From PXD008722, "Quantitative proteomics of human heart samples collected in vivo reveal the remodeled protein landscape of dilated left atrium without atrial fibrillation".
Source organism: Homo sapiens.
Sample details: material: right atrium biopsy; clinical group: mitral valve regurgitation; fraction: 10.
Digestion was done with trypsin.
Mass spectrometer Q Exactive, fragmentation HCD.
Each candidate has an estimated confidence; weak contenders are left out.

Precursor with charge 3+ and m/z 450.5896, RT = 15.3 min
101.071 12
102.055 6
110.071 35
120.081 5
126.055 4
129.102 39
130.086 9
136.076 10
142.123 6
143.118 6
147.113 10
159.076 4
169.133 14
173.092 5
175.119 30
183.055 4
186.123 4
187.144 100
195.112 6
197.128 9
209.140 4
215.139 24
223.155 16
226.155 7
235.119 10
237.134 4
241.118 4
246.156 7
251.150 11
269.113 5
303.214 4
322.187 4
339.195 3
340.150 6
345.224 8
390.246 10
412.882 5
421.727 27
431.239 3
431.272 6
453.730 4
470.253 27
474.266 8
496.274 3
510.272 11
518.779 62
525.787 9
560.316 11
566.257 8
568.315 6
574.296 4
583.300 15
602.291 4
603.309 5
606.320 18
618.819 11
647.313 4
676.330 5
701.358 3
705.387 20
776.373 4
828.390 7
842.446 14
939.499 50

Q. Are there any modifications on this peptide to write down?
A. No modification to report.

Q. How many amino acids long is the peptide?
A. It contains 12 residues.

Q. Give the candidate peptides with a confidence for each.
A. TIVPPHVTDSKR
Estimated confidence: 99%

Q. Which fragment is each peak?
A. {"187.144": "a2", "518.779": "y9++", "939.499": "y8", "110.071": "immonium H", "175.119": "y1", "421.727": "y7++", "470.253": "y8++", "215.139": "b2", "705.387": "y6", "606.320": "y5", "842.446": "y7", "235.119": "int. PH", "390.246": "y3", "197.128": "b2-H2O", "195.112": "int. PP", "568.315": "y10++", "303.214": "y2", "209.140": "int. HV-CO", "237.134": "int. HV", "647.313": "int. PPHVTD", "431.239": "int. VPPH"}

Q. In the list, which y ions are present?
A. y1, y2, y3, y5, y6, y7, y8, y9 and y10.

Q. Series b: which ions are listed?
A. b2.

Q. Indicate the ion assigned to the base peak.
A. m/z 187.144 = a2; the first 2 residues (TI), charge 1+, minus CO.

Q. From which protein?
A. Cardiomyopathy-associated protein 5 (CMYA5, Q8N3K9), residues 2334 to 2345.